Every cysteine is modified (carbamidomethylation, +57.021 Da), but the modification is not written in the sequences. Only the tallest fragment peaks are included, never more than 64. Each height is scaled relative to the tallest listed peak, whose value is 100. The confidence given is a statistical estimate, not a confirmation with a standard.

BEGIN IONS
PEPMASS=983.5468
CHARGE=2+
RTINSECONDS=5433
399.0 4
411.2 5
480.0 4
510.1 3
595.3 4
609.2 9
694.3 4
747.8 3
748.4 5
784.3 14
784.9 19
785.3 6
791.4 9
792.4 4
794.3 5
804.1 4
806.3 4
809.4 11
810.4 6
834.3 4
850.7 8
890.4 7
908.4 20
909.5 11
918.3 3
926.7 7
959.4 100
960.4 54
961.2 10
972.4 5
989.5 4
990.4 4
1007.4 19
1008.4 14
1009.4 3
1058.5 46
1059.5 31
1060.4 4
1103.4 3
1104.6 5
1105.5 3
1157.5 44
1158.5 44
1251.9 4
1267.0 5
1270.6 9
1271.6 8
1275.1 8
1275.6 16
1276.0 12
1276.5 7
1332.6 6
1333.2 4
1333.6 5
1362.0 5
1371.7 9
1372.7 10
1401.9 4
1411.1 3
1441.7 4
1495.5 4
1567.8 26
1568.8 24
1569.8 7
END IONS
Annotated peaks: 959.4 y9; 1058.5 y10; 1157.5 y11; 1270.6 y12; 1371.7 y13; 1567.8 y15; 784.9 y15++; 595.3 b6; 809.4 b8; 908.4 b9; 1007.4 b10; 1104.6 b11; 791.4 b8-H2O; 890.4 b9-H2O; 989.5 b10-H2O; 810.4 b8 M+1; 909.5 b9 M+1; 960.4 y9 M+1; 1008.4 b10 M+1; 1059.5 y10 M+1; 1105.5 b11 M+1; 1271.6 y12 M+1; 1372.7 y13 M+1; 1568.8 y15 M+1
Peptide candidates:
1. ALDVPVTIVVPETTAADVR | highly likely
Modified residues: none | Chemical formula: C87H148N22O29 | Precursor error: +0.4 ppm | Neutral mass: 1965.079 Da | Order not shown by the fragments: A1-V4, P5-V6, E12-R19

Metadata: The biological source of the sample is Rhizobium cf. leguminosarum. Experimental condition: material: whole cell lysate; treatment: sulfoquinovose. enzyme=trypsin. The instrument in this experiment was LTQ Orbitrap Elite; ions were fragmented by CID. Fragments were measured at unit resolution, so match them within 0.5 m/z.